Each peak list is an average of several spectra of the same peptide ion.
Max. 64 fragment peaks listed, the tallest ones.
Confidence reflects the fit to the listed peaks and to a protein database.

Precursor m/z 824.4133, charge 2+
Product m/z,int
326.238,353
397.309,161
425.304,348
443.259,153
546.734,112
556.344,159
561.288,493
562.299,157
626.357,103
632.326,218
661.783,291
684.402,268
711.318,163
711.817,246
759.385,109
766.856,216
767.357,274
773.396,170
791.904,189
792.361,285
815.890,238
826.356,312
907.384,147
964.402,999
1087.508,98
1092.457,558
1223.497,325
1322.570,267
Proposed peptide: LLVVMQGDC(cam)APTTSR [almost certain, 99%]
Modifications: carbamidomethylation on C9; Chemical formula: C68H118N20O23S2; Theoretical neutral mass: 1646.8120 Da; Cleavages seen: 9 of 14; Residues whose order the peaks leave open: P11-R15
Identified fragments: 326.238 b3; 397.309 a4; 425.304 b4; 443.259 LVVM internal; 546.734 y10 2+; 556.344 b5; 561.288 y5; 562.299 y5 iso1; 632.326 y6; 661.783 y12 2+; 684.402 b6; 711.318 y13 2+; 711.817 y13 2+ iso1; 792.361 y7; 815.890 p-NH3 2+; 907.384 y8; 964.402 y9; 1087.508 b10; 1092.457 y10; 1223.497 y11; 1322.570 y12

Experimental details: Sample source (organism): Zea mays. Fragmented using CID.